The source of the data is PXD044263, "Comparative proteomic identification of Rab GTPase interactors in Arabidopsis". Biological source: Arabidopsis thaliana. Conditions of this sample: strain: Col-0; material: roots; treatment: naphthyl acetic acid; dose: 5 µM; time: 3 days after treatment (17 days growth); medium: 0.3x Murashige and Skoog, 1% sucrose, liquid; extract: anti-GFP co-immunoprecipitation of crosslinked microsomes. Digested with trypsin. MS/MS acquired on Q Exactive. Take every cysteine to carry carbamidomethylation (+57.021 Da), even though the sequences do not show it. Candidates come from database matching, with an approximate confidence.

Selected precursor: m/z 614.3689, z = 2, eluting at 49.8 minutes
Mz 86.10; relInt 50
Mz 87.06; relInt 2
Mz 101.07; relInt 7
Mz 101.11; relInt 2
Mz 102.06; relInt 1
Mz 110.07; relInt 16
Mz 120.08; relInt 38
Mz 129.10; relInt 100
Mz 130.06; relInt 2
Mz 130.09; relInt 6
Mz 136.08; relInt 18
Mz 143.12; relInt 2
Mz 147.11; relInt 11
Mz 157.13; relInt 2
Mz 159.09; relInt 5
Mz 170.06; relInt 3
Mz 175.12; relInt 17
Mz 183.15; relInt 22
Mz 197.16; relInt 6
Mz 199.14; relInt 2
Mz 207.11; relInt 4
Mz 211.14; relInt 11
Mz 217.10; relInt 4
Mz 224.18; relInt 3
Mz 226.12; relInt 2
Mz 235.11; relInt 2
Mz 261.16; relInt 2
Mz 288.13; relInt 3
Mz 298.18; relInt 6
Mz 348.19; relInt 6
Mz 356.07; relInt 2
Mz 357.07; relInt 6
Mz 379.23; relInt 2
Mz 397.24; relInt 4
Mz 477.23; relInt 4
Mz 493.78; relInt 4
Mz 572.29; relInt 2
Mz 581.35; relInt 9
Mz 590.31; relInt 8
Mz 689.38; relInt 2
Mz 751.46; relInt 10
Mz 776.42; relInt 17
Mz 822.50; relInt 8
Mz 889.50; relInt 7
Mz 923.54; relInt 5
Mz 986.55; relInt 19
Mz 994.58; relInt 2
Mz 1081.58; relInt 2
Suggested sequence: KLPLSVLESNK [99%]
Modified residues: none
Theoretical neutral mass: 1226.7234 Da
Precursor neutral mass: 1226.723 Da
Annotation:
- 147.11: y1
- 261.16: y2
- 348.19: y3
- 477.23: y4
- 590.31: y5
- 689.38: y6
- 776.42: y7
- 889.50: y8
- 986.55: y9
- 493.78: y9++
- 129.10: y1-H2O
- 130.09: y1-NH3
- 224.18: b2-H2O
- 101.11: a1
- 298.18: int. PLS
- 397.24: int. PLSV
- 86.10: immonium L/I
- 87.06: immonium N
- 102.06: immonium E